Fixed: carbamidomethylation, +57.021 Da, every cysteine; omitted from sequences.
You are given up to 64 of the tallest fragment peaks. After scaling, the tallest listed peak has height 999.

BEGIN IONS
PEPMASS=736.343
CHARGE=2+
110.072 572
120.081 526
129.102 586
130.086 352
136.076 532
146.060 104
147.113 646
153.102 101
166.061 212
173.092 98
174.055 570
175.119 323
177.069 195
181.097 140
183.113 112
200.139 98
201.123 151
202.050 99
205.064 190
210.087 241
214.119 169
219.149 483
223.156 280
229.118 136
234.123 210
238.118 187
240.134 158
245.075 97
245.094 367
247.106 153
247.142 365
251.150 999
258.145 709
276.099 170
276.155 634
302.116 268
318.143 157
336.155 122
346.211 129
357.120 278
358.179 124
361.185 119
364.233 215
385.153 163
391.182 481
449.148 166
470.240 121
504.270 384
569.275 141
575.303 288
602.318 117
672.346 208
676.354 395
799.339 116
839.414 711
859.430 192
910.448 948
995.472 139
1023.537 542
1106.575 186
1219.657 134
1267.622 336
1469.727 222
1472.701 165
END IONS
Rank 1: M(+15.99)GPM(+15.99)LAYTALDEK
Probability correct: 99%
Other contenders: none
Modifications: oxidation on M1 and oxidation on M4
Matched intensity: 56%
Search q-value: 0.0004
Observed mass: 1470.671 Da
Residues whose order the peaks leave open: M1-G2
Peak labels: 147.11 (y1), 276.16 (y2), 391.18 (y3), 504.27 (y4), 575.30 (y5), 676.35 (y6), 839.41 (y7), 910.45 (y8), 1023.54 (y9), 1267.62 (y11), 205.06 (b2), 302.12 (b3), 449.15 (b4), 129.10 (y1-18), 130.09 (y1-17), 258.15 (y2-18), 1106.58 (y10-64), 238.12 (b3-64), 385.15 (b4-64), 569.28 (b6-64), 177.07 (a2), 173.09 (internal TA), 201.12 (internal LD-28), 229.12 (internal LD), 245.08 (internal DE), 245.09 (internal PM(+15.99)), 318.14 (internal AYT-18), 336.16 (internal AYT), 358.18 (internal PM(+15.99)L), 136.08 (imm. Y)

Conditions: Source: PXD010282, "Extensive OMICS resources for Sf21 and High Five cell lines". The study's record names Spodoptera frugiperda and Trichoplusia ni. Sample conditions: strain: Sf21; material: cells; extract: tryptic peptides, high pH reversed-phase prefractionated; method: MaxQuant Andromeda peak list, HCD FTMS. The peptides come from proteins digested with trypsin. Fragments with a clear isotope pattern were recalculated as singly charged ions.